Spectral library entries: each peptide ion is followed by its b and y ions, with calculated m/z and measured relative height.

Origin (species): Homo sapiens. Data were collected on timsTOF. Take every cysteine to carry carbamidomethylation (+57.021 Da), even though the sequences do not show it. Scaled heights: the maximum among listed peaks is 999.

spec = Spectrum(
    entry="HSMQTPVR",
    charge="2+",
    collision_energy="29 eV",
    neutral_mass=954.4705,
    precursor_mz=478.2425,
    ions=[(818.419, 999, "y7"), (731.387, 320, "y6"), (600.346, 325, "y5"), (585.245, 277, "b5"), (484.197, 344, "b4"), (472.288, 249, "y4"), (225.098, 282, "b2")]
)

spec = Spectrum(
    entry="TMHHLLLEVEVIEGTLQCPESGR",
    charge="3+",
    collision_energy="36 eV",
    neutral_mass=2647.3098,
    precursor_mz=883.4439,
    ions=[(1445.705, 292, "y13"), (1346.637, 53, "y12"), (1233.553, 64, "y11"), (1203.619, 333, "b10"), (1165.580, 298, "b20^2"), (1052.532, 485, "b18^2"), (1047.489, 263, "y9"), (975.508, 310, "b8"), (972.517, 567, "b17^2"), (946.441, 269, "y8"), (908.487, 333, "b16^2"), (851.945, 286, "b15^2"), (833.357, 432, "y7"), (801.421, 532, "b14^2"), (772.911, 701, "b13^2"), (723.356, 391, "y13^2"), (708.389, 549, "b12^2"), (705.298, 409, "y6"), (673.822, 380, "y12^2"), (651.847, 999, "b11^2"), (620.297, 298, "b5"), (602.313, 777, "b10^2"), (545.268, 497, "y5"), (537.792, 374, "b9^2"), (524.248, 362, "y9^2"), (319.172, 444, "y3"), (232.140, 117, "y2")]
)

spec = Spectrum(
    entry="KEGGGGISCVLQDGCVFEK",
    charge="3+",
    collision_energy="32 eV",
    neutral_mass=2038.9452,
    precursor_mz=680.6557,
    ions=[(1095.514, 826, "y9"), (1058.530, 269, "b11"), (982.430, 551, "y8"), (945.446, 480, "b10"), (854.371, 320, "y7"), (846.377, 410, "b9"), (739.344, 577, "y6"), (686.347, 480, "b8"), (682.323, 327, "y5"), (599.315, 833, "b7"), (597.795, 474, "y10^2"), (522.292, 263, "y4"), (491.719, 999, "y8^2"), (486.231, 269, "b6"), (473.227, 768, "b10^2"), (423.224, 692, "y3"), (276.155, 333, "y2")]
)

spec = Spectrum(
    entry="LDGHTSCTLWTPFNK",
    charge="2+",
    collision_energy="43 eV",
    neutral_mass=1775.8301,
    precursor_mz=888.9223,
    ions=[(1253.598, 535, "y10"), (792.404, 630, "y6"), (771.309, 606, "b7"), (611.278, 380, "b6"), (606.325, 738, "y5"), (524.246, 547, "b5"), (505.277, 999, "y4")]
)

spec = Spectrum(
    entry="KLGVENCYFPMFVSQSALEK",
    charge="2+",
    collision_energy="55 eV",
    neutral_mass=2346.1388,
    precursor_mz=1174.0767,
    ions=[(1236.629, 781, "y11"), (1111.524, 717, "b9"), (964.456, 346, "b8"), (861.468, 551, "y8"), (801.392, 717, "b7"), (762.399, 833, "y7"), (641.362, 602, "b6"), (547.309, 640, "y5"), (527.319, 141, "b5"), (460.277, 986, "y4"), (398.276, 999, "b4"), (389.239, 448, "y3")]
)